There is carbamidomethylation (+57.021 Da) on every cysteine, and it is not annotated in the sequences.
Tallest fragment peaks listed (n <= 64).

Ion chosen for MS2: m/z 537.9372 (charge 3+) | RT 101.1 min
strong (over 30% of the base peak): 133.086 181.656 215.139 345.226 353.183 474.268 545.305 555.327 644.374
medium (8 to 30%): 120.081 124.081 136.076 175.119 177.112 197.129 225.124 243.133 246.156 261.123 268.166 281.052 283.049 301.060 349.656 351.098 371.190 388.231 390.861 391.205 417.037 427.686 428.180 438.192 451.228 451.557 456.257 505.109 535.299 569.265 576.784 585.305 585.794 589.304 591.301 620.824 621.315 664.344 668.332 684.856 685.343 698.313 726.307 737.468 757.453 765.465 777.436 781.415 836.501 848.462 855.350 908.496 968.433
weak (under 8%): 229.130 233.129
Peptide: ELQAPYELVAEVAR plus an aluminium ion in place of three protons (+23.958 Da), site not determined
Confidence in the match: very likely
From protein: Pyridoxal 5'-phosphate synthase subunit PdxS (pdxS, P9WII9)
Species: Mycobacterium tuberculosis
Observed mass: 1610.790 Da
Peak annotations: 136.08 Imm-Y; 175.12 y1+; 215.14 a2+; 225.12 b2-H2O+; 229.13 y2-NH3+; 243.13 b2+; 246.16 y2+; 345.23 y3+; 353.18 b3-H2O+; 371.19 b3+; 456.26 y4-H2O+; 474.27 y4+; 545.31 y5+; 576.78 y10-H2O++; 585.79 y10++; 621.32 y11++; 644.37 y6+; 685.34 y12++; 757.45 y7+; 855.35 b7+; 968.43 b8+

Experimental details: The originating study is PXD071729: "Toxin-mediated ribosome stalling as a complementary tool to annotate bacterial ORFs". This one is from Mycobacterium tuberculosis H37Rv. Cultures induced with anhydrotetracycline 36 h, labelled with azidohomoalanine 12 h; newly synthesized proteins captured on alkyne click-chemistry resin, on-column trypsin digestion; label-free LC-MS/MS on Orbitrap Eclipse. The sample was digested using trypsin. The spectra were recorded on Orbitrap Eclipse.